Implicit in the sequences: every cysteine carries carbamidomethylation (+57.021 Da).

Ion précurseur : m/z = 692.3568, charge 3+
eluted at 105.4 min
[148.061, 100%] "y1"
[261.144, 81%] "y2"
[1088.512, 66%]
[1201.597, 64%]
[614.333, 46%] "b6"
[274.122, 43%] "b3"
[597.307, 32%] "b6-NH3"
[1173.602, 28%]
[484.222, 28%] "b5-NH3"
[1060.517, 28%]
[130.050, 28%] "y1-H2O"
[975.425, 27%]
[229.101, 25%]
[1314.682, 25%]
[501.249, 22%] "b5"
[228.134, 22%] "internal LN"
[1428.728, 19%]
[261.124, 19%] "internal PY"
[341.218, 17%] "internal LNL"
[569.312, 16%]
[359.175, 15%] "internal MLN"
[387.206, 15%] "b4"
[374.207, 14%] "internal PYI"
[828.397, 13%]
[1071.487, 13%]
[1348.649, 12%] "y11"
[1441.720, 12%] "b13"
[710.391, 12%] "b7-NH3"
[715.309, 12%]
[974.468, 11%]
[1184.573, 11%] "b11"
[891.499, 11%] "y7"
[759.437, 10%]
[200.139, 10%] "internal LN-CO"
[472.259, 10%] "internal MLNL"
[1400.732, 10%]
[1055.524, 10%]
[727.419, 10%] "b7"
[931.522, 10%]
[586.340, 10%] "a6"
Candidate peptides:
1) AAMLNLINDNNTRPYILE (confidence 99%)
Mods: none
Elemental formula: C90H147N25O29S
Theoretical neutral mass: 2074.0517 Da
Mass error: -1.5 ppm
Bonds covered: 9 of 17
Organism: Saccharomyces cerevisiae
Cleavage: one end was not made by the enzyme

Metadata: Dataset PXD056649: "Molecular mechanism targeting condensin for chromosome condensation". Species: Saccharomyces cerevisiae. Experimental condition: material: recombinant full-length Sgo1 with condensin holo-complex; treatment: BS3 crosslinking; extract: gel band, GluC then trypsin digest. Proteins were digested with trypsin. Instrument of acquisition: Orbitrap Fusion Lumos.